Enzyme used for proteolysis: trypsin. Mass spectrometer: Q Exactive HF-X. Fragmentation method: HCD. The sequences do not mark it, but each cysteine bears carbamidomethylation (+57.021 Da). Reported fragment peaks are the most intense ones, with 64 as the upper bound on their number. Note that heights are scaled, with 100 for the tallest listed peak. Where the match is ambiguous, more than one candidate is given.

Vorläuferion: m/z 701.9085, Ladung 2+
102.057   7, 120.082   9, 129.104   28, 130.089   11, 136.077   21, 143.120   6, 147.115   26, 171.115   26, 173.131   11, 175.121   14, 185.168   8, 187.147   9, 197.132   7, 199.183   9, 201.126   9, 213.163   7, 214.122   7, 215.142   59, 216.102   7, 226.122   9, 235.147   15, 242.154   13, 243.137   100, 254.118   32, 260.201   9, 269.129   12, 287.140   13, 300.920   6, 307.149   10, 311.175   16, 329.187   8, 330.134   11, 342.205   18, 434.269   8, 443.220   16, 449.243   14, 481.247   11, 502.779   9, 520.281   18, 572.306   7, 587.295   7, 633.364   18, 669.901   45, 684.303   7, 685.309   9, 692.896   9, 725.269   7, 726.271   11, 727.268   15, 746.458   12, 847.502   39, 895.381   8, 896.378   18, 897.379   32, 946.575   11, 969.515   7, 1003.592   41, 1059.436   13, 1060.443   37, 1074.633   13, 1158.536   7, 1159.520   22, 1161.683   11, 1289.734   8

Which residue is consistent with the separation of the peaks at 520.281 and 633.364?
Spacing 113.083 -> leucine or isoleucine (L/I), residue mass 113.084.

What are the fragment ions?
y11+: 1003.592
y9+: 847.502
y1-H2O+: 129.104
y1+: 147.115
b2+: 171.115
y7+: 633.364
y6+: 520.281
b4-H2O+: 311.175
y5+: 449.243
b3+: 242.154
y12+: 1074.633
GASA internal: 287.140
y8+: 746.458
y1-NH3+: 130.089
y10+: 946.575
b4+: 329.187
y15+: 1289.734
GAS internal: 216.102
a2+: 143.120

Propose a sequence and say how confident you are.
IGASAGVTIIAGGTSK - almost certain, 99%

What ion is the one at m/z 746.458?
The peak at m/z 746.458 comes from y8+, that is, the last 8 residues (IIAGGTSK), charge 1+.

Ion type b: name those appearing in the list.
b2, b3 and b4.

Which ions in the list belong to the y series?
y1, y5, y6, y7, y8, y9, y10, y11, y12 and y15.

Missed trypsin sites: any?
It has none.